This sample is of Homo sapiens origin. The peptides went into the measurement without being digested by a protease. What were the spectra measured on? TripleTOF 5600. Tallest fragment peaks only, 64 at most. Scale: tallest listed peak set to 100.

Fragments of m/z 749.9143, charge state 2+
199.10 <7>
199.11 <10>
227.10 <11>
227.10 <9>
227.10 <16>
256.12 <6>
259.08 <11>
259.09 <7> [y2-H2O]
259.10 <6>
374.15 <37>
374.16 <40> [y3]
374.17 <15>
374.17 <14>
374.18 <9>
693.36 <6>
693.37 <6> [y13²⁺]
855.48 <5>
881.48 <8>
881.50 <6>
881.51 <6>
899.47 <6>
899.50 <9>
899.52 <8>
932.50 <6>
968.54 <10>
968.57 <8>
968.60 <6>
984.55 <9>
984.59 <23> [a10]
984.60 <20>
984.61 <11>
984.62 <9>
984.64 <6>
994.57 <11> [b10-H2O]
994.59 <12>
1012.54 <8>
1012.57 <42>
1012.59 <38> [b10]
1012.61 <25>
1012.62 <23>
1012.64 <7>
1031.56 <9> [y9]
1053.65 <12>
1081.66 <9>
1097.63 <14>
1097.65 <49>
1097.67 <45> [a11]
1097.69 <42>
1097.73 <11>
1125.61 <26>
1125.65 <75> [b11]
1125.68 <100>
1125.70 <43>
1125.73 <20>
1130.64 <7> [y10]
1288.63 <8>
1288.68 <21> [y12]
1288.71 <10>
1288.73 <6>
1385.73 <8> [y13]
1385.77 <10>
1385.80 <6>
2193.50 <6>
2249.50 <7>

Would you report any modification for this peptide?
No modifications to list.

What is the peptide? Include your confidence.
1. IPGTVVRTSTIPEE [firm, 99%]

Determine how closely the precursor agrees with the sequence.
Error in ppm: +6.8 (calculated m/z 749.9092).

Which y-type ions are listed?
y3, y9, y10, y12 and y13.